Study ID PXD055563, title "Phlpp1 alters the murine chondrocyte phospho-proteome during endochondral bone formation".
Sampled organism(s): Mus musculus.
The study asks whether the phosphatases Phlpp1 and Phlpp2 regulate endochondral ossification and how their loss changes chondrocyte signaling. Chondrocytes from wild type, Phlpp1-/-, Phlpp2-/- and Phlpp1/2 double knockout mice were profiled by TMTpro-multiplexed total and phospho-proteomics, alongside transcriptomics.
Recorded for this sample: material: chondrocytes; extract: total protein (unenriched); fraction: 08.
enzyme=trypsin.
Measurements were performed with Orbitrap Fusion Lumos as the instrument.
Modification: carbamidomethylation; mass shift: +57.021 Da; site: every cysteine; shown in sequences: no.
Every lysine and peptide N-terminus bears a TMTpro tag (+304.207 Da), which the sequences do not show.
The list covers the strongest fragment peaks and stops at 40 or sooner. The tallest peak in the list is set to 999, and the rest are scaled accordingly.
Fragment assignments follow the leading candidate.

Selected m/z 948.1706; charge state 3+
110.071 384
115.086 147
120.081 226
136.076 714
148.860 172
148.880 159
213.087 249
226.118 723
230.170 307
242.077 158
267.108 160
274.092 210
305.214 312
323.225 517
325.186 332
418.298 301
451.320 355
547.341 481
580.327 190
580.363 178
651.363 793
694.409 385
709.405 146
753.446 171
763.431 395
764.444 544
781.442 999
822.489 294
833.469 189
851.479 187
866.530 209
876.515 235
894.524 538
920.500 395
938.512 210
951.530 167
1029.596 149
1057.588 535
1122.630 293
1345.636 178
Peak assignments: 451.320 [y1 +K]; 580.363 [y2 +E]; 709.405 [y3 +E]; 822.489 [y4 +L]; 951.530 [y5 +E]; 580.327 [b3 +SST]; 651.363 [b4 +A]; 764.444 [b5 +I]; 851.479 [b6 +S]; 938.512 [b7 +S]; 1122.630 [b9 +IA]; 833.469 [b6-H2O]; 920.500 [b7-H2O]; 110.071 [imm(H)]; 120.081 [imm(F)]; 305.214 [tag ion]
Putative peptide: SSTAISSIAADGEFLHELEEK
How sure: 99%
Modifications: only the fixed ones
Chemical formula: C112[13C]14H202N26[15N]4O43
Precursor mass error: +0.2 ppm
Matched intensity: 37%
From protein: Nuclear pore complex protein Nup155 (Nup155, Q99P88)
Species: Mus musculus
Measured neutral mass: 2841.490 Da
Residues the ladder does not order: S1-T3, I8-A9, A10-H16